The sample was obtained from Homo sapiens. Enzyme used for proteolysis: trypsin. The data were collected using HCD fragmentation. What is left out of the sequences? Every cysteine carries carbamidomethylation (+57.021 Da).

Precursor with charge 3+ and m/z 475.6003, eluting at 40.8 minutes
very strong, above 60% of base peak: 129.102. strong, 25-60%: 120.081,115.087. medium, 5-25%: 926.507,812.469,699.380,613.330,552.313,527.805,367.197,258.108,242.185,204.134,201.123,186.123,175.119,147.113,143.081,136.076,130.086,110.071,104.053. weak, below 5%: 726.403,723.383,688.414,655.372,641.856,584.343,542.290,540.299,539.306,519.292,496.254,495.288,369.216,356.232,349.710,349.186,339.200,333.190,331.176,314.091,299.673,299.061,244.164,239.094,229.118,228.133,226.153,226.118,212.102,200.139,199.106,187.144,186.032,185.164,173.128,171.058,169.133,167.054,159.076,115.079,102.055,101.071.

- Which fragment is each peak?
  115.087 a2
120.081 imm(F)
129.102 y1-H2O
130.086 y1-NH3
136.076 imm(Y)
143.081 b2
147.113 y1
186.123 y2-H2O
200.139 int NL-CO
201.123 int DL-CO
204.134 y2
228.133 int NL
229.118 int DL
242.185 int LK
258.108 b3
333.190 int FGK
349.186 y3-H2O
367.197 y3
495.288 y4
496.254 int FGKY
519.292 y9-NH3++
527.805 y9++
552.313 y5
584.343 y10++
613.330 b6
641.856 y11++
699.380 y6
812.469 y7
926.507 y8

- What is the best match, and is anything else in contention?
  AADLKNLFGKYGK (confidence 0.99)

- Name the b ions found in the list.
  b2, b3 and b6.

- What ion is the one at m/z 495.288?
  m/z 495.288: y4, the last 4 residues (KYGK), charge 1+.

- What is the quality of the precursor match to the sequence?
  The error is -2.3 ppm relative to the theoretical m/z of 475.6014.